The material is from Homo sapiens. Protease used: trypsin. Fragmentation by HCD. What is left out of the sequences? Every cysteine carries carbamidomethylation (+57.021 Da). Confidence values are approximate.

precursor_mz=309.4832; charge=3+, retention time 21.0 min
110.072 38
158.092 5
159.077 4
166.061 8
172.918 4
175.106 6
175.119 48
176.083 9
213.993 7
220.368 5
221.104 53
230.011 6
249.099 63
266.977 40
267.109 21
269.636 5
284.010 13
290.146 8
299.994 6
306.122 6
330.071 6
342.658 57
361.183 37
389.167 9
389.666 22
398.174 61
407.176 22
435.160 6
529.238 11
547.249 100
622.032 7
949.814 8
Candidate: LEHGEADR [very high, 99%]
PTMs: none; Formula: C37H59N13O15; Error: +2.6 ppm; Explained intensity: 67%; Species: Homo sapiens; Measured neutral mass: 925.428 Da
Annotated peaks:
110.072 38 imm(H)
158.092 5 y1-NH3+
159.077 4 unknown
166.061 8 unknown
172.918 4 unknown
175.106 6 unknown
175.119 48 y1+
176.083 9 unknown
213.993 7 unknown
220.368 5 unknown
221.104 53 unknown
230.011 6 unknown
249.099 63 internal EH-H2O
266.977 40 unknown
267.109 21 internal EH
269.636 5 unknown
284.010 13 unknown
290.146 8 y2+
299.994 6 unknown
306.122 6 unknown
330.071 6 unknown
342.658 57 y6++
361.183 37 y3+
389.167 9 unknown
389.666 22 unknown
398.174 61 y7-H2O++
407.176 22 y7++
435.160 6 unknown
529.238 11 y5-H2O+
547.249 100 y5+
622.032 7 unknown
949.814 8 unknown